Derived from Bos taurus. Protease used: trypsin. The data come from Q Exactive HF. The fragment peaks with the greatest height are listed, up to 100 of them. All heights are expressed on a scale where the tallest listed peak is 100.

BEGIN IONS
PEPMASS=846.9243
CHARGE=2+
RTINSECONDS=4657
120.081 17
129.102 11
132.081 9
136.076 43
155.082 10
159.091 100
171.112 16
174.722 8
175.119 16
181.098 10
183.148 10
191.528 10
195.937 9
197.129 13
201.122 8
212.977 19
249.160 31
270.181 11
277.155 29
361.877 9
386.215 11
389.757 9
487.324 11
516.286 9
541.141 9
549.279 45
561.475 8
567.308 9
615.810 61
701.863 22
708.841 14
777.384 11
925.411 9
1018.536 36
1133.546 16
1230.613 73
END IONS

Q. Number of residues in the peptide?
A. Residues: 14.

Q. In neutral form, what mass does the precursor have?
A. Multiplying (m/z − 1.00728) by 2 gives a neutral mass of 1691.834 Da.

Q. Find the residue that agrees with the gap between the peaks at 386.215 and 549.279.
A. The spacing comes out at 163.064. That corresponds to tyrosine (Y), residue mass 163.063.

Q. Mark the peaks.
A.
immonium Y	136.076
immonium W	159.091
GL internal	171.112
y1	175.119
a2	249.160
b2	277.155
y3	386.215
y4	549.279
y11++	615.810
y12++	708.841
y6	777.384
y9	1018.536
y10	1133.546
y11	1230.613

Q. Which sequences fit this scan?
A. IYWPN[+0.9840]GLALDYPNR
Match confidence: high
Other candidates: n/a

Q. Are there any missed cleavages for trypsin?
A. None.

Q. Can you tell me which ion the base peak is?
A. m/z 159.091 is immonium W: the immonium ion of tryptophan.

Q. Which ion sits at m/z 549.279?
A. For m/z 549.279, the assignment is y4: the last 4 residues (YPNR), charge 1+.